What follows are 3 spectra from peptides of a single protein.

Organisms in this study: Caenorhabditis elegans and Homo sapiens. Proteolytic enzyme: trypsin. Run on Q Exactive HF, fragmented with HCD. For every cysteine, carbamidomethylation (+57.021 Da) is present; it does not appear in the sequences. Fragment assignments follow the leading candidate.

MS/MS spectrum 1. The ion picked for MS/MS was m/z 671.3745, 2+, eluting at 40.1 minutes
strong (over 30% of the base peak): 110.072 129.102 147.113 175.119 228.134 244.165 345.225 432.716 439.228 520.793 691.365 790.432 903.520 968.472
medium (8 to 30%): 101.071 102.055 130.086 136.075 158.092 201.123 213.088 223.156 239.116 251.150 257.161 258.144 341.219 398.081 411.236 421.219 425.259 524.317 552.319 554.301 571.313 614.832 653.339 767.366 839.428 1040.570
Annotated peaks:
* 175.119 = y1
* 425.259 = y3
* 554.301 = y4
* 691.365 = y5
* 790.432 = y6
* 903.520 = y7
* 1040.570 = y8
* 520.793 = y8++
* 571.313 = y9++
* 614.832 = y10++
* 201.123 = b2
* 439.228 = b4
* 552.319 = b5
* 158.092 = y1-NH3
* 421.219 = b4-H2O
* 411.236 = a4
* 524.317 = a5
* 223.156 = int. HI-CO
* 239.116 = int. TH
* 251.150 = int. HI
* 102.055 = E immonium
* 110.072 = H immonium
Match: ISTHIVHELHR, 0.99

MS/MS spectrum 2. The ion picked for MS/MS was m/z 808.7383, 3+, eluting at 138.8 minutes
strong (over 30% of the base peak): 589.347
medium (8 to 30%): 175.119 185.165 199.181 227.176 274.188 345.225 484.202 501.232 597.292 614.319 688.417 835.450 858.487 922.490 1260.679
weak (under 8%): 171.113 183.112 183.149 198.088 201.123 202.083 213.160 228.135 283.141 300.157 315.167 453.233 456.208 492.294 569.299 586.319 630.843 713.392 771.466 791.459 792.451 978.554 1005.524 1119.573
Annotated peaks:
* 175.119 = y1
* 274.188 = y2
* 345.225 = y3
* 492.294 = y4
* 589.347 = y5
* 688.417 = y6
* 835.450 = y7
* 922.490 = y8
* 171.113 = b2
* 300.157 = b3
* 501.232 = b5
* 614.319 = b6
* 713.392 = b7
* 858.487 = y8-CH4SO
* 453.233 = y8-NH3++
* 1005.524 = y9-CH4SO
* 484.202 = b5-NH3
* 597.292 = b6-NH3
* 586.319 = a6
* 185.165 = int. IV-CO
* 202.083 = int. SN
* 213.160 = int. IV
* 228.135 = int. NI
* 315.167 = int. SNI
Match: LGESNIVLAGGTENM(+15.99)SM(+15.99)VPFAVR, 0.99

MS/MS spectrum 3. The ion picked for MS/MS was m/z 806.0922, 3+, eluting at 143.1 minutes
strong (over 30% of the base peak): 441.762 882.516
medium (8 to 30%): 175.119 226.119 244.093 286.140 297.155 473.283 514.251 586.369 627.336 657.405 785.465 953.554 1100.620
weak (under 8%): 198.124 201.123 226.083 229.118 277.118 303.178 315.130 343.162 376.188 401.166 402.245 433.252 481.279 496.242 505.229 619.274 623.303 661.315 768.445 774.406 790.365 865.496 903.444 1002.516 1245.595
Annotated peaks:
* 175.119 = y1
* 303.178 = y2
* 402.245 = y3
* 473.283 = y4
* 586.369 = y5
* 657.405 = y6
* 785.465 = y7
* 882.516 = y8
* 441.762 = y8++
* 953.554 = y9
* 1100.620 = y10
* 286.140 = b3
* 514.251 = b5
* 627.336 = b6
* 774.406 = b7
* 903.444 = b8
* 1002.516 = b9
* 1245.595 = b11
* 865.496 = y8-NH3
* 433.252 = y8-NH3++
* 496.242 = b5-H2O
* 198.124 = int. PQ-CO
* 201.123 = int. DI-CO
* 226.083 = int. NE-H2O
* 226.119 = int. PQ
* 229.118 = int. DI
* 244.093 = int. NE
* 277.118 = int. FE
* 297.155 = int. APQ
* 315.130 = int. NEA
* 343.162 = int. EVN
* 376.188 = int. DIF
* 401.166 = int. GDID
* 481.279 = int. PQALA
* 505.229 = int. DIFE
Match: IGDIDIFEVNEAFAPQALAVQR, 0.99

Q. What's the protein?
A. 3-ketoacyl-CoA thiolase, mitochondrial (acaa-2, O45552, Caenorhabditis elegans).

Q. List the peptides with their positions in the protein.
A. LGESNIVLAGGTENMSMVPFAVR (107-129), IGDIDIFEVNEAFAPQALAVQR (309-330), ISTHIVHELHR (359-369).

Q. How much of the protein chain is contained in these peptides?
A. Covered residues: 56/394 (14%).